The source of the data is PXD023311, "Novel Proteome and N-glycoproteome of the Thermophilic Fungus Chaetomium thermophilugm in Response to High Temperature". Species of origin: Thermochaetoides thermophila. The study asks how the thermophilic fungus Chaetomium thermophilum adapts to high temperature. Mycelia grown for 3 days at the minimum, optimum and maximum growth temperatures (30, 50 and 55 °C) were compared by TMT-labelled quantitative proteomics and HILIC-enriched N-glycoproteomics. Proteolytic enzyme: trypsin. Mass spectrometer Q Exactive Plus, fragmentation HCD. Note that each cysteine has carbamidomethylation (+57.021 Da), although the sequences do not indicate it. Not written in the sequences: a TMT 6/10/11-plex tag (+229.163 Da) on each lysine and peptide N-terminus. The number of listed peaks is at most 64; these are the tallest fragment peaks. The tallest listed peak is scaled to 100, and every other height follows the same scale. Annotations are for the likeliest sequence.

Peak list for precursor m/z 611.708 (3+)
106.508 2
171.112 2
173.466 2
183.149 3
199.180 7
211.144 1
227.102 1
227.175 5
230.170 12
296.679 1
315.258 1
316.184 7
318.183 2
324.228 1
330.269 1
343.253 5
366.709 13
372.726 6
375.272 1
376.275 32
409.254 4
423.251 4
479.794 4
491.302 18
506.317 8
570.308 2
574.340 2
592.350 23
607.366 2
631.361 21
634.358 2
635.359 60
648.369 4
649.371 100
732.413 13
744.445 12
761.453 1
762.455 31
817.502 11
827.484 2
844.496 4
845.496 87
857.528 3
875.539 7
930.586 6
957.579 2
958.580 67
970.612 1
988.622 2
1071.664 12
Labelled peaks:
m/z 376.275: y1
m/z 491.302: y2
m/z 592.350: y3
m/z 296.679: y3++
m/z 649.371: y4
m/z 762.455: y5
m/z 875.539: y6
m/z 988.622: y7
m/z 343.253: b1
m/z 506.317: b2
m/z 635.359: b3
m/z 732.413: b4
m/z 845.496: b5
m/z 958.580: b6
m/z 1071.664: b7
m/z 574.340: y3-H2O
m/z 631.361: y4-H2O
m/z 316.184: y4-H2O++
m/z 744.445: y5-H2O
m/z 372.726: y5-H2O++
m/z 857.528: y6-H2O
m/z 970.612: y7-H2O
m/z 827.484: b5-H2O
m/z 315.258: a1
m/z 607.366: a3
m/z 817.502: a5
m/z 930.586: a6
m/z 171.112: LG internal
m/z 183.149: PI-CO internal
m/z 199.180: IL-CO internal
m/z 211.144: PI internal
m/z 227.102: EP internal
m/z 227.175: IL internal
m/z 324.228: PIL internal
m/z 230.170: intact tag
Call: LYEPILILGTDK, very high, 99%
Theoretical neutral mass: 1832.1065 Da | Matched intensity: 92% | Cleavages seen: 11 of 11 | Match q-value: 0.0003